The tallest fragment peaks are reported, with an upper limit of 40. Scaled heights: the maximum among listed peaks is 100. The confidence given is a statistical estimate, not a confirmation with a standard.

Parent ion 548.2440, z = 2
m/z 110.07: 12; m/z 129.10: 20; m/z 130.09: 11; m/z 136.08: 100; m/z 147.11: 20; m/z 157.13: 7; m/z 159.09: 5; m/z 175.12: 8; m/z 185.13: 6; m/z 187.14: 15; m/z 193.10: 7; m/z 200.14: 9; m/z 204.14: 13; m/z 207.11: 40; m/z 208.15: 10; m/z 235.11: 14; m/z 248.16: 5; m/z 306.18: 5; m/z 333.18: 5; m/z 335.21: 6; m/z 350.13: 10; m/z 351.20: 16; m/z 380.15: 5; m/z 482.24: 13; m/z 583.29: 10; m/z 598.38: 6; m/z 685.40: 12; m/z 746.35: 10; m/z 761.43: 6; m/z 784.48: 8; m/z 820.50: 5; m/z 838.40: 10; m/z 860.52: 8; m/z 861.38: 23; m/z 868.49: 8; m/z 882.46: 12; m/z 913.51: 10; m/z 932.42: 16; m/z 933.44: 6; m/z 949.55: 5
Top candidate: YADYTM(cam)FK, probability 0.30
Peak identities: immonium Y = 136.08 | a2 = 207.11 | y6 = 861.38 | y1-H2O = 129.10 | y1 = 147.11 | y7 = 932.42 | b2 = 235.11 | y3 = 482.24 | y1-NH3 = 130.09 | b3 = 350.13 | y5 = 746.35 | y4 = 583.29

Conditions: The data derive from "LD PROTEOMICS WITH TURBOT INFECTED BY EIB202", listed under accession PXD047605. Material from Scophthalmus maximus was analysed. Sample details: material: liver lipid droplets; time: 48 hours post-injection; treatment: PBS injection (control). Protease used: trypsin. Acquisition: HCD on Q Exactive HF.